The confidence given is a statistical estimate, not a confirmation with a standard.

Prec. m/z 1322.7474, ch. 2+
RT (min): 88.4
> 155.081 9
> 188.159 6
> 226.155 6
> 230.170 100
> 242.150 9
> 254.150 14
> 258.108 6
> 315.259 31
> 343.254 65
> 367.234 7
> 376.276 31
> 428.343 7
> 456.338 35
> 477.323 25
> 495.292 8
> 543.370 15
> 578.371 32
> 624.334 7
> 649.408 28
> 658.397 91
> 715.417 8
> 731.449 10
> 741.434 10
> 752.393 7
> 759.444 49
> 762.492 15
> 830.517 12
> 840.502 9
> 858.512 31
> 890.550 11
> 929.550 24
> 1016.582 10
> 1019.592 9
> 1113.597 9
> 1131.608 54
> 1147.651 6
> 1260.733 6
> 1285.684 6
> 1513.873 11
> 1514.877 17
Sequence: (tmt)-LLSDTVASDPGVLQEQLATTK(tmt) (almost certain)
Elemental formula: C110[13C]8H200N26[15N]2O39 | Monoisotopic mass: 2643.4737 Da | Precursor mass error: +2.5 ppm | Share of listed intensity explained: 97% | Cleavages seen: 19 of 20 | Protein match: Microtubule-actin cross-linking factor 1, isoforms 1/2/3/4/5 (MACF1, Q9UPN3) | Residues the ladder does not order: P10-G11
Assigned peaks: 155.081 [PG internal], 230.170 [whole tag], 242.150 [LQ internal], 254.150 [PGV internal], 258.108 [QE internal], 315.259 [a1+], 343.254 [b1+], 367.234 [PGVL internal], 376.276 [y1+], 428.343 [a2+], 456.338 [b2+], 477.323 [y2+], 495.292 [PGVLQ internal], 543.370 [b3+], 578.371 [y3+], 624.334 [PGVLQE internal], 649.408 [y4+], 658.397 [b4+], 731.449 [a5+], 741.434 [b5-H2O+], 759.444 [b5+], 762.492 [y5+], 830.517 [a6+], 840.502 [b6-H2O+], 858.512 [b6+], 890.550 [y6+], 929.550 [b7+], 1016.582 [b8+], 1019.592 [y7+], 1113.597 [b9-H2O+], 1131.608 [b9+], 1147.651 [y8+], 1260.733 [y9+], 1285.684 [b11+], 1513.873 [y12+], 1514.877 [y12+ isotope]

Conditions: Organisms in this study: Homo sapiens and Mus musculus. The sample: material: patient-derived xenograft tumor; clinical group: ER-positive breast cancer; fraction: 04. The digestion used trypsin. Acquisition details: instrument LTQ Orbitrap, fragmentation HCD.